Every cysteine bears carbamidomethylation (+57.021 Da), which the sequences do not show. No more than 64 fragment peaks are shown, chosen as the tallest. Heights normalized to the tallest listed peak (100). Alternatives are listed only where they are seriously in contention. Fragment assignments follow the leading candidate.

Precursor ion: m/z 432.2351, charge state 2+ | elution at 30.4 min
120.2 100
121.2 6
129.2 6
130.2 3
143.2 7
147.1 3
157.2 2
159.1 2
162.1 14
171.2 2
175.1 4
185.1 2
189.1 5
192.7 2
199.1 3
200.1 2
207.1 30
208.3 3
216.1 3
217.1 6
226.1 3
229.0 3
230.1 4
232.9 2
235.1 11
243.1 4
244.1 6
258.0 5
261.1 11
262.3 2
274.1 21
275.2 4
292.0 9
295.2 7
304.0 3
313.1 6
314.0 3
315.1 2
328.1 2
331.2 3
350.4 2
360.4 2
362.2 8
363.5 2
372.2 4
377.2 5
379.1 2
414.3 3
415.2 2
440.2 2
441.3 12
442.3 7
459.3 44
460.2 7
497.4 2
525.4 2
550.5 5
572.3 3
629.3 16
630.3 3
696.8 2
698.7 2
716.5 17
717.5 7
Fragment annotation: 129.2 -> y1-H2O, 147.1 -> y1, 207.1 -> a2, 217.1 -> b2-H2O, 235.1 -> b2, 243.1 -> y2-H2O, 244.1 -> y2-NH3, 261.1 -> y2, 274.1 -> b3-H2O, 292.0 -> b3, 362.2 -> y3, 441.3 -> y4-H2O, 459.3 -> y4, 460.2 -> y4 isotope, 572.3 -> y5, 629.3 -> y6, 630.3 -> y6 isotope, 716.5 -> y7
Assignment: FSGLPTNK
P(correct): 0.99
Modifications: none
Theoretical neutral mass: 862.4549 Da
Error: +0.9 ppm
Matched intensity: 46%
From protein: Malate dehydrogenase (mdh, A9W386)
Location: 133-140
Stretches of unproven order: none

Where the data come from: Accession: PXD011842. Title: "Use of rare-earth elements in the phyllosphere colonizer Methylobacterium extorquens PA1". Origin (species): Methylorubrum extorquens PA1. Experimental condition: strain: PA1; material: bacterial cells. Digested with trypsin. Mass spectrometer: Orbitrap Fusion. Fragmentation method: HCD. Expect fragment mass errors of up to 0.5 m/z.